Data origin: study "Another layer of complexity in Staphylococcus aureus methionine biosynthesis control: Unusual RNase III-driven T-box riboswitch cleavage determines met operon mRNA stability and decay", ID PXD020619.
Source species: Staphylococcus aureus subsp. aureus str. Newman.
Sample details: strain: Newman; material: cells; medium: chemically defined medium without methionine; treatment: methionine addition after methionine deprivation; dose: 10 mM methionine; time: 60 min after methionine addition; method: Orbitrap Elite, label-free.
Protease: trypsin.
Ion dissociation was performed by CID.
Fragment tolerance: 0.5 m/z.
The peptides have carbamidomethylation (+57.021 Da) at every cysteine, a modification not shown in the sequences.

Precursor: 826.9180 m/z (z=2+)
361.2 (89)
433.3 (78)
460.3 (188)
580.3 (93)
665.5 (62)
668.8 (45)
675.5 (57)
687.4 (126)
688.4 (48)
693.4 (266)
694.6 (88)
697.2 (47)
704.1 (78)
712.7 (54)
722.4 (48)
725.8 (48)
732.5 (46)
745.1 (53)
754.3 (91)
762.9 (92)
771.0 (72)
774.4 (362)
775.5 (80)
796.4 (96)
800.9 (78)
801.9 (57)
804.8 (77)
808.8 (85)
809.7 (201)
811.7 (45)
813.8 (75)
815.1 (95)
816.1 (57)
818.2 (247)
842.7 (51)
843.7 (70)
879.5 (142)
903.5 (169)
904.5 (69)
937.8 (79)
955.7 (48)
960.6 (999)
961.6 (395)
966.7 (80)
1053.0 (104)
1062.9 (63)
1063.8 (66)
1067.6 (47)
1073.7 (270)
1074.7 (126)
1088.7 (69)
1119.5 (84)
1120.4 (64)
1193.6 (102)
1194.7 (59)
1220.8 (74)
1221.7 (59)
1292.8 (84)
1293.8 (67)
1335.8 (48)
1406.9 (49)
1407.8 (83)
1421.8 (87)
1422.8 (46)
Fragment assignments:
y(3)	361.2
b(4)	433.3
y(4)	460.3
b(5)	580.3
a(6)	665.5
b(6)-H2O	675.5
y(6)	687.4
y(6) 13C	688.4
b(6)	693.4
b(6) 13C	694.6
y(13)^2	704.1
a(7)	722.4
b(7)-H2O	732.5
y(7)	774.4
y(7) 13C	775.5
precursor-H2O^2	818.2
b(8)	879.5
y(8)	903.5
y(8) 13C	904.5
y(9)	960.6
y(9) 13C	961.6
b(9)	966.7
y(10)	1073.7
y(10) 13C	1074.7
b(11)	1193.6
b(11) 13C	1194.7
y(11)	1220.8
y(11) 13C	1221.7
b(12)	1292.8
b(12) 13C	1293.8
y(12)	1335.8
y(13)	1406.9
b(13)	1421.8
b(13) 13C	1422.8
Possible sequences:
1) FVADFIGESNIVEGR, 99%
Mods: none | Elemental formula: C74H113N19O24 | Share of listed intensity explained: 69% | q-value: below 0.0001 | From protein: Spermidine/putrescine import ATP-binding protein PotA (potA, Q99V03) | Residues: 230-244 | Species: Staphylococcus aureus | Order not fixed by the main ion series: F1-V2, N10-I11, G14-R15